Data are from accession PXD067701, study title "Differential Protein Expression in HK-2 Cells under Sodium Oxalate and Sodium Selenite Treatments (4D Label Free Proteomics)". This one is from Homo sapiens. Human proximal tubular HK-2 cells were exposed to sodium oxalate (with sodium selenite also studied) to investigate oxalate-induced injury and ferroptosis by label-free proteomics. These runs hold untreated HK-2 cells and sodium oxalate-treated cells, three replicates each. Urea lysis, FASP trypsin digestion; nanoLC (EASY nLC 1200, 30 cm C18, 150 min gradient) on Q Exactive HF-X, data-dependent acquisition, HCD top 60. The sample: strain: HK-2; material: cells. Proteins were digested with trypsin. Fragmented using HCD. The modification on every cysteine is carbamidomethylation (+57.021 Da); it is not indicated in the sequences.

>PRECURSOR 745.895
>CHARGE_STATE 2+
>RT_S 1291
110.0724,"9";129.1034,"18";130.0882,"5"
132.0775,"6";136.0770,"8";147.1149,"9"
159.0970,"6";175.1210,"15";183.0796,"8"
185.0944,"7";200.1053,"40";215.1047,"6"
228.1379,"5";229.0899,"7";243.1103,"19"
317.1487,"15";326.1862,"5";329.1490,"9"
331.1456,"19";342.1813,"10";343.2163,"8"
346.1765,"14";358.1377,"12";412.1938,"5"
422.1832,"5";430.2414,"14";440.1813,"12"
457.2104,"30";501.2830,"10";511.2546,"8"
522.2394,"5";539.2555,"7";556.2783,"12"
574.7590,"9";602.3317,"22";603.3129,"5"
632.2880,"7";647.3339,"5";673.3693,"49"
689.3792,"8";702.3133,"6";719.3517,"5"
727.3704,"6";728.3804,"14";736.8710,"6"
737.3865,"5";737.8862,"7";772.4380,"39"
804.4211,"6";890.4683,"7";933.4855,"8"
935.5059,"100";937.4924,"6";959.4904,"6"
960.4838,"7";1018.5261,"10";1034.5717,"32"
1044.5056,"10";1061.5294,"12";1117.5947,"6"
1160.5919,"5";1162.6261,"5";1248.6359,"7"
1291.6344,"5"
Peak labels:
175.1210: y1
343.2163: y3
430.2414: y4
501.2830: y5
602.3317: y6
673.3693: y7
772.4380: y8
935.5059: y9
1034.5717: y10
1162.6261: y11
215.1047: b2
329.1490: b3
457.2104: b4
556.2783: b5
1061.5294: b10
326.1862: y3-NH3
440.1813: b4-NH3
539.2555: b5-NH3
702.3133: b6-NH3
1044.5056: b10-NH3
185.0944: internal SP
228.1379: internal QV
243.1103: internal NQ
342.1813: internal NQV
358.1377: internal DNQ
136.0770: Y immonium
Possible sequences:
1. VDNQVYVATASPAR | near certain, 99%
Calculated monoisotopic mass: 1489.7525 Da
Intensity explained: 59%
Specificity: one end was not made by the enzyme